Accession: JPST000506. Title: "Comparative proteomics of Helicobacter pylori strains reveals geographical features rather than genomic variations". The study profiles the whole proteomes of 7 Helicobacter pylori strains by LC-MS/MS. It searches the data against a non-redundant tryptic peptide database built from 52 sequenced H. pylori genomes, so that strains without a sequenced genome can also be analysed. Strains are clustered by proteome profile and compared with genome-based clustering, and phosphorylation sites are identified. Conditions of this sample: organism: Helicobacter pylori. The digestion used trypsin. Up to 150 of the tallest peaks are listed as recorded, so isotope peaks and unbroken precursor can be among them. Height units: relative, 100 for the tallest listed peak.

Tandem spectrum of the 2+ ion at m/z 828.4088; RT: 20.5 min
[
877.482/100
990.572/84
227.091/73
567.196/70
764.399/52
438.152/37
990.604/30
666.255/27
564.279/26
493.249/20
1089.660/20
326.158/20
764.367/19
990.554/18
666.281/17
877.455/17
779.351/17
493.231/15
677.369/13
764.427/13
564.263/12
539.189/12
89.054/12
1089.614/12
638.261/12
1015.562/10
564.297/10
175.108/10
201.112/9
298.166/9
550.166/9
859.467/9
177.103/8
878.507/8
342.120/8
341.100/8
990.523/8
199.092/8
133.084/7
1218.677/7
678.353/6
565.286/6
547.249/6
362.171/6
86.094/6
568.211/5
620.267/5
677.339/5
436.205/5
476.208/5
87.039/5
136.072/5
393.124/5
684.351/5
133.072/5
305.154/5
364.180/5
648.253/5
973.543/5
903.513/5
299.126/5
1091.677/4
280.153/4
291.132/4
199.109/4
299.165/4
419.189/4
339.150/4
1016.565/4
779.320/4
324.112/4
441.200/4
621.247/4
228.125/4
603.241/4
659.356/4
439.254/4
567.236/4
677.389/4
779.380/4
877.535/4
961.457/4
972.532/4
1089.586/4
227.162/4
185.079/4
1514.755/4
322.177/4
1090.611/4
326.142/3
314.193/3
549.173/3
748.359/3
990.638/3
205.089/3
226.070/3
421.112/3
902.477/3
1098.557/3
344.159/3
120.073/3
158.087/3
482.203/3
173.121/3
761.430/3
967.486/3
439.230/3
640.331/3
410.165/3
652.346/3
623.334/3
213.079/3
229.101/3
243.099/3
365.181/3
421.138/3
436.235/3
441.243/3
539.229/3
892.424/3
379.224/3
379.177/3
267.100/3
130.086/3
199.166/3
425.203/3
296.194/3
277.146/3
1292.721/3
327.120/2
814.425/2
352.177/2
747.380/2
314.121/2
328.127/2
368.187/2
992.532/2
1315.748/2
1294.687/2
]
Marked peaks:
ion	m/z
y4	436.24
y5 +G	493.25
y6 +A	564.30
y7 +L	677.37
y8 +S	764.40
y9 +L	877.48
y9²⁺	439.25
y10 +I	990.57
y12 +EV	1218.68
y13 +P	1315.75
b4	438.15
b5 +E	567.20
b6 +V	666.28
b7 +I	779.35
b8 +L	892.42
y2-NH3	305.15
y6-NH3	547.25
y8-NH3	747.38
y9-H2O	859.47
y10-NH3	973.54
b4-NH3	421.14
b5-NH3	550.17
b6-H2O	648.25
b9-H2O	961.46
a4	410.17
immonium L/I	86.09
Possible identities: {"(pyro)-QNDPEVILSLAGGGFR": "confident"}
Precursor error: -17.2 ppm
Intensity explained: 40%
Bonds covered: 10 of 15
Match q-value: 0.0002
Order taken from the database: Q1-D3, G13-R16